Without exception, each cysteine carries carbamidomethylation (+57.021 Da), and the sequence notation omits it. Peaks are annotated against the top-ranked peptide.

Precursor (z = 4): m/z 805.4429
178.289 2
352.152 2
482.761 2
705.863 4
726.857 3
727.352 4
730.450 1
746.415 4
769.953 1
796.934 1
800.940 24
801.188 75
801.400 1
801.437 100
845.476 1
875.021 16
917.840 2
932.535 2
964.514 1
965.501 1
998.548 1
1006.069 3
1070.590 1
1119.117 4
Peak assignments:
730.450: y6
845.476: y7 +D
769.953: y13^2
875.021: y15^2 +PI
932.535: y16^2 +D
1006.069: y17^2 +F
1070.590: y18^2 +E
1119.117: y19^2 +P
746.415: y19^3
917.840: y23^3
998.548: y25^3 +E(me)V
352.152: b3-NH3
964.514: b8-H2O
965.501: b8-NH3
482.761: b8-H2O^2
726.857: b12-H2O^2
727.352: b12-NH3^2
800.940: precursor-H2O^4
801.188: precursor-NH3^4
801.437: precursor-NH3^4 M+1
What it could be:
  QPE(me)VKEEKPEFDPILLRPVDDLELTVR: 25%
  QPEVKEE(me)KPEFDPILLRPVDDLELTVR: 5%
  QPEVKE(me)EKPEFDPILLRPVDDLELTVR: 5%
The fragments leave the site open.
Neutral mass: 3217.742 Da

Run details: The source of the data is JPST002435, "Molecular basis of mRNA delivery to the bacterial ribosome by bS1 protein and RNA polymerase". The sample was prepared from Escherichia coli. The sample: fraction: peptide SEC fraction 5. Cleaved with trypsin. Run on Orbitrap Fusion Lumos, fragmented with HCD.